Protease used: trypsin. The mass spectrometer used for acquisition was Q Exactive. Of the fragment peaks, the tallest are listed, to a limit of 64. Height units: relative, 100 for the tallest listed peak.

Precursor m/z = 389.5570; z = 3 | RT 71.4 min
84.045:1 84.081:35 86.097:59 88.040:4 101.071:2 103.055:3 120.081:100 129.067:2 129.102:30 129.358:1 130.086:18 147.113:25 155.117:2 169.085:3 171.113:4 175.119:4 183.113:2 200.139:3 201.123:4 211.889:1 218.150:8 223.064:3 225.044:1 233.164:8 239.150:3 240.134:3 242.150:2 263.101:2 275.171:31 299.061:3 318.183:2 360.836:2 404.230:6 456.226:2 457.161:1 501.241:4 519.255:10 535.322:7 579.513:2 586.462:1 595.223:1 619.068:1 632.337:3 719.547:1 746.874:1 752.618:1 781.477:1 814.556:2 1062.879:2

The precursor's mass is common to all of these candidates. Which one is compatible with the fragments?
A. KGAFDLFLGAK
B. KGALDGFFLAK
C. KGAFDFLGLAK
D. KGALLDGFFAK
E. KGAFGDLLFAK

The answer is A.

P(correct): 0.99
What each peak is: 147.113 -> y1, 218.150 -> y2, 275.171 -> y3, 535.322 -> y5, 404.230 -> b4, 519.255 -> b5, 632.337 -> b6, 129.102 -> y1-H2O, 130.086 -> y1-NH3, 200.139 -> y2-H2O, 201.123 -> y2-NH3, 239.150 -> b3-H2O, 240.134 -> b3-NH3, 120.081 -> b3-H2O++, 501.241 -> b5-H2O, 101.071 -> internal GA-CO, 129.067 -> internal GA, 171.113 -> internal LG, 242.150 -> internal LGA, 263.101 -> internal FD, 318.183 -> internal FLG, 84.081 -> imm K-NH3, 86.097 -> imm L/I, 88.040 -> imm D